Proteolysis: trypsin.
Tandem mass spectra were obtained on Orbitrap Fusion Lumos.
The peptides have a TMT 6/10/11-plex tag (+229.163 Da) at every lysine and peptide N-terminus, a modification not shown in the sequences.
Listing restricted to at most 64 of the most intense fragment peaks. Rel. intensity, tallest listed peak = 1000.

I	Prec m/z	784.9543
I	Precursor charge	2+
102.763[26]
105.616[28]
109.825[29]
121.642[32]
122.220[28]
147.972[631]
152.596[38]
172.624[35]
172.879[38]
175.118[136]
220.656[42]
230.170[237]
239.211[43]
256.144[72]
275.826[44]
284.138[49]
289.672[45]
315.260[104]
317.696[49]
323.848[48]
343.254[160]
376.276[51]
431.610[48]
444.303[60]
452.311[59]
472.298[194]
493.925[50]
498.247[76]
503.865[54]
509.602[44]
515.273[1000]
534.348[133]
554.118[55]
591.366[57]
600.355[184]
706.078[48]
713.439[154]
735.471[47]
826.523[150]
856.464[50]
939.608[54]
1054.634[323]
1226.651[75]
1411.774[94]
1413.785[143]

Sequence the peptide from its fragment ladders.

Precursor m/z = 784.9543, charge = 2+, neutral mass = 1567.894 Da.

y series, C-terminal residue first, counted from water plus a proton (19.018):
y1 175.118: +156.100 = R
y 515.273: +340.155 = a gap that this step does not resolve
y 856.464: +341.191 = a gap that this step does not resolve
y 1226.651: +370.187 = a gap that this step does not resolve
Delta mass, final y ion to intact peptide (MH+): 342.25 = L/I with the terminal +229.16

The b ions, taken from the N-terminus, build up from a proton (1.007):
b1 343.254: +342.247 = L/I with the terminal +229.16
b2 472.298: +129.044 = E
b3 600.355: +128.057 = Q
b4 713.439: +113.084 = L/I
b5 826.523: +113.084 = L/I
b6 939.608: +113.085 = L/I
b7 1054.634: +115.026 = D

Sequence with mass gaps: LEQLLLD{340.155}R. Any L could be I.

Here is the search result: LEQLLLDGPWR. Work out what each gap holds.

Gap 340.155 -> GPW (340.154)
The peptide's calculated mass is 1567.893 Da.

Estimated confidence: 99%
Fragment annotation: 175.118 -> y1, 515.273 -> y4, 856.464 -> y7, 1226.651 -> y10, 343.254 -> b1, 472.298 -> b2, 600.355 -> b3, 713.439 -> b4, 826.523 -> b5, 939.608 -> b6, 1054.634 -> b7, 498.247 -> y4-NH3, 315.260 -> a1, 444.303 -> a2, 256.144 -> internal-PW-CO, 284.138 -> internal-PW, 230.170 -> cleaved tag